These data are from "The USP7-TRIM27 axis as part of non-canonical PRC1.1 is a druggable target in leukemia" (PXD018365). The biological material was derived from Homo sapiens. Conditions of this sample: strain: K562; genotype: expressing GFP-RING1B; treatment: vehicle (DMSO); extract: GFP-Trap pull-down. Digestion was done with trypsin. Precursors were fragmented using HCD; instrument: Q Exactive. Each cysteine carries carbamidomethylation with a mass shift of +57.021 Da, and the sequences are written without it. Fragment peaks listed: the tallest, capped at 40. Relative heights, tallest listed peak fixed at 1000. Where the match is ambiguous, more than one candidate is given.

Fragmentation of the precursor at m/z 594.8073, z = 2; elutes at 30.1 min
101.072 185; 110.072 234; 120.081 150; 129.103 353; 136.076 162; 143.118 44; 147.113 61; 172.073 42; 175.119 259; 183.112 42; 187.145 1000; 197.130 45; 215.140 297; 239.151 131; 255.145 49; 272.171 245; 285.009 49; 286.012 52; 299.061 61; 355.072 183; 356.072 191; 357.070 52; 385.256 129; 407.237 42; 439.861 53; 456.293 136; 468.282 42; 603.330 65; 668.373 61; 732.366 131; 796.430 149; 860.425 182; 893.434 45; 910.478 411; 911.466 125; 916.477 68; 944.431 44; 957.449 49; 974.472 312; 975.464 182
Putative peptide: TLNGAEM[Oxidation]APIR
Confidence: 98%
Next best: none close
Share of listed intensity explained: 53%
Cleavages seen: 7 of 10
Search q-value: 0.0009
From protein: Polycomb protein SCMH1 (SCMH1, Q96GD3)
Taxon: Homo sapiens
Observed mass: 1187.600 Da
Order not shown by the fragments: T1-L2, G4-A5, P9-I10
Peak labels: 175.119 y1+, 385.256 y3+, 456.293 y4+, 603.330 y5+, 732.366 y6+, 860.425 y8+, 974.472 y9+, 215.140 b2+, 668.373 y6-CH4SO+, 796.430 y8-CH4SO+, 910.478 y9-CH4SO+, 957.449 y9-NH3+, 197.130 b2-H2O+, 187.145 a2+, 172.073 internal NG